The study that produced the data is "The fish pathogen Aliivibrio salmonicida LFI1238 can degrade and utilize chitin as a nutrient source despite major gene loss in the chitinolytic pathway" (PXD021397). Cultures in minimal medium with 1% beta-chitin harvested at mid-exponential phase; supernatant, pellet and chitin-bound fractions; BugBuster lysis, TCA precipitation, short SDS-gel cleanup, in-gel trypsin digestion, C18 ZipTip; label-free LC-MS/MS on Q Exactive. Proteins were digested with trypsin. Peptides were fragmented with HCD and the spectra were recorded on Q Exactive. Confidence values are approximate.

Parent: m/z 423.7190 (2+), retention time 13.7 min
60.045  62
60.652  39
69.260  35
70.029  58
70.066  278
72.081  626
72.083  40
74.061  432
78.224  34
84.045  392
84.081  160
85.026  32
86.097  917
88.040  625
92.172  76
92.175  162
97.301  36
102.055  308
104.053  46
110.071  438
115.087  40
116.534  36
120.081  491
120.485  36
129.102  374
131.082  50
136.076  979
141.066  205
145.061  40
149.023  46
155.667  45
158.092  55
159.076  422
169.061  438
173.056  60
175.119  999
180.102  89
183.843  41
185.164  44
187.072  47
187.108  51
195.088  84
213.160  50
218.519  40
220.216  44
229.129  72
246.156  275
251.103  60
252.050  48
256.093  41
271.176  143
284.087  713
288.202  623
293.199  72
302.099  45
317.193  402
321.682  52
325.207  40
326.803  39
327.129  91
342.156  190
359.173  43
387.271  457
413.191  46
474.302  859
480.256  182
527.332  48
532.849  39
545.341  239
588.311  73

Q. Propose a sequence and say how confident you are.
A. EGDASVIR (0.99)

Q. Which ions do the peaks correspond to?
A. 175.119 = y1, 288.202 = y2, 387.271 = y3, 474.302 = y4, 545.341 = y5, 187.072 = b2, 302.099 = b3, 158.092 = y1-NH3, 271.176 = y2-NH3, 527.332 = y5-H2O, 321.682 = y6-H2O++, 169.061 = b2-H2O, 284.087 = b3-H2O, 102.055 = a1, 159.076 = a2, 145.061 = int. GD-CO, 173.056 = int. GD, 185.164 = int. VI-CO, 187.108 = int. SV, 213.160 = int. VI, 60.045 = imm S, 72.081 = imm V, 84.045 = imm E-H2O, 86.097 = imm L/I, 88.040 = imm D
Likely also present: FGHASATDYAAR/3 at m/z 422.87, with 246.156 = y2, 317.193 = y3, 342.156 = b3, 413.191 = b4, 480.256 = y4